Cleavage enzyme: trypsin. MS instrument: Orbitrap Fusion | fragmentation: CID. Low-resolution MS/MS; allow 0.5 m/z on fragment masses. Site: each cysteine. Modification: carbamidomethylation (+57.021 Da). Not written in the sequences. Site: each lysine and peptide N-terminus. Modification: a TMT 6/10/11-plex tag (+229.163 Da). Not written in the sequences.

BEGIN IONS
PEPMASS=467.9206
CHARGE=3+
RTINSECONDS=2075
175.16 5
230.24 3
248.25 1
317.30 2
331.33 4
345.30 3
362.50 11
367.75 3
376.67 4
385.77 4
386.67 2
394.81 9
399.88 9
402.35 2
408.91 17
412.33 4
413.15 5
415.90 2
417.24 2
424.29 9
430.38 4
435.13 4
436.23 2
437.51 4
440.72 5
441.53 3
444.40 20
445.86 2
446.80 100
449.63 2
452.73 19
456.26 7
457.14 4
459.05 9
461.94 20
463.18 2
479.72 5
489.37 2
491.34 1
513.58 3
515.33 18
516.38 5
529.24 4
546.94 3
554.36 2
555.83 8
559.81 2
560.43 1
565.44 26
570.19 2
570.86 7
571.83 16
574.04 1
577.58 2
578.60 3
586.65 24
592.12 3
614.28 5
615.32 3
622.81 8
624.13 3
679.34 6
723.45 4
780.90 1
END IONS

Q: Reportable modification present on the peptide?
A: Yes, the peptide carries oxidation on M3.

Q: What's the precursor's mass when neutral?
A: From (m/z − 1.00728) × 3 we get 1400.740 Da.

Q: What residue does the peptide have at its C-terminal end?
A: Arginine, R.

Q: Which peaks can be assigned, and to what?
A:
175.16 → y(1) +R
345.30 → y(3) +VA
515.33 → y(5) +AV
723.45 → y(7) +HA
362.50 → y(7)²⁺
456.26 → y(9)²⁺ +TS
679.34 → b(5)
408.91 → b(6)²⁺ +H
479.72 → b(8)²⁺ +AA
399.88 → b(6)-H2O²⁺
444.40 → y(4) or b(7)²⁺
461.94 → precursor-H2O³⁺
516.38 → y(5) isotope

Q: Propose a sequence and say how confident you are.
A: GGM[Oxidation]TSHAAVVAR (near certain)

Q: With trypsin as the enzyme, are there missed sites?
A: The peptide contains none.

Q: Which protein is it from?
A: pyruvate, phosphate dikinase (PAPYR_9710, A0ABQ8UCJ7), residues 498 to 509; the same sequence is also encoded elsewhere (other genes: 1).

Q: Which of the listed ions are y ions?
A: y1, y3, y5, y7 and y9.